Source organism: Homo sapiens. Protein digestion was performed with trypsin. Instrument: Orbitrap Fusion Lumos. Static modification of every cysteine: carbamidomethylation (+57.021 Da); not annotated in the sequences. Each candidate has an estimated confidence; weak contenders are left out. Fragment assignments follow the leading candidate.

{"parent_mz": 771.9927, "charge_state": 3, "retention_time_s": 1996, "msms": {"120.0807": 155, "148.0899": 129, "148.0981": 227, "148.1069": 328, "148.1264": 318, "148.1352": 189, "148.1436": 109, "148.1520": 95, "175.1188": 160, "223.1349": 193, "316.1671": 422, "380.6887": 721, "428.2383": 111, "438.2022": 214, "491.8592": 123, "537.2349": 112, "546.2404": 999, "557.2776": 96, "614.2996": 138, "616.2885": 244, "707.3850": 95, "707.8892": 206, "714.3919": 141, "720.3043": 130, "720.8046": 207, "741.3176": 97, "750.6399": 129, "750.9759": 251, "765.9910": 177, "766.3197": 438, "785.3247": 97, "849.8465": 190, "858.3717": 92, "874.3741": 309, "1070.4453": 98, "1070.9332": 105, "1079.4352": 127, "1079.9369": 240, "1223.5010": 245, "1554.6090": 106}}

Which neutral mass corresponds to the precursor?
That works out to 2312.956 Da: (m/z − 1.00728) × 3.

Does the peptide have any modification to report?
The answer is no.

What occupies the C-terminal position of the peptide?
Arginine, written R.

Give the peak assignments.
y1 at 175.1188 | y4++ at 223.1349 | y6++ at 316.1671 | y7++ at 380.6887 | y8++ at 438.2022 | y10++ at 546.2404 | y13++ at 720.8046 | y14++ at 785.3247 | y15++ at 849.8465 | y19++ at 1079.4352 | b5 at 616.2885 | b7 at 874.3741 | b10 at 1223.5010 | b13 at 1554.6090 | y4-NH3 at 428.2383 | y5-NH3 at 557.2776 | y6-NH3 at 614.2996 | y8-NH3 at 858.3717 | y10-H2O++ at 537.2349 | precursor-H2O+++ at 765.9910 | precursor-NH3+++ at 766.3197 | immonium F at 120.0807 | y19++ iso1 at 1079.9369

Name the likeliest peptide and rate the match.
RIACDEEFSDSEDEGEGGRR - 0.99

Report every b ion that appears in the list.
b5, b7, b10 and b13.

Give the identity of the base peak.
m/z 546.2404 is due to y10++, that is, the last 10 residues (SEDEGEGGRR), charge 2+.